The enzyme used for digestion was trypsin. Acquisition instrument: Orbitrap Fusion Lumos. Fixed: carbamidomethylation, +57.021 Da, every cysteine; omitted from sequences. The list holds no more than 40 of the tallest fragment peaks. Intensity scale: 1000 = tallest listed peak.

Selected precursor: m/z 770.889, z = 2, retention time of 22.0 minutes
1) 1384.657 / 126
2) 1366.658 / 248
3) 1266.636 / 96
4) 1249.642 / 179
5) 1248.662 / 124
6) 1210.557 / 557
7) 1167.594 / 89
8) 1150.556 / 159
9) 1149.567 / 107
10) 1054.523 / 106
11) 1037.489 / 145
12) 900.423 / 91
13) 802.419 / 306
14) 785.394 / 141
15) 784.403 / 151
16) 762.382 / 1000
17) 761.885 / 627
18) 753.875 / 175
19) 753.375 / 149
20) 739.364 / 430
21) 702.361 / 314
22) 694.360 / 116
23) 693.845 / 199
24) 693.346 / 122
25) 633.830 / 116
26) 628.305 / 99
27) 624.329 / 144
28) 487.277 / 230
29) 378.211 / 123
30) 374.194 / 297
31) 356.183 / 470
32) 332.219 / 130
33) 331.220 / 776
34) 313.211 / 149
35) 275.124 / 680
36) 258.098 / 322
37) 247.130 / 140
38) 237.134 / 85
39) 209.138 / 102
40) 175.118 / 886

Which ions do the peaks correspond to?
175.118 = y1 +R; 331.220 = y2 +R; 802.419 = y6; 1167.594 = y9 +LHD; 633.830 = y10++ +V; 702.361 = y11++ +H; 275.124 = b2 +HH; 374.194 = b3 +V; 487.277 = b4 +L; 624.329 = b5 +H; 739.364 = b6 +D; 1210.557 = b10; 1366.658 = b11 +R; 313.211 = y2-H2O; 784.403 = y6-H2O; 785.394 = y6-NH3; 900.423 = y7-NH3; 1149.567 = y9-H2O; 1150.556 = y9-NH3; 693.346 = y11-H2O++; 693.845 = y11-NH3++; 356.183 = b3-H2O; 247.130 = a2; 761.885 = prec-H2O++; 762.382 = prec-NH3++; 209.138 = int. HV-CO; 237.134 = int. HV

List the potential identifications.
HHVLHDQEVDRR (confidence 99%)

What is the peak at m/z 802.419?
m/z 802.419, ion y6, the last 6 residues (QEVDRR), charge 1+.

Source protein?
2-oxoglutarate dehydrogenase-like, mitochondrial (OGDHL, Q9ULD0), residues 674 to 685.

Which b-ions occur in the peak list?
b2, b3, b4, b5, b6, b10 and b11.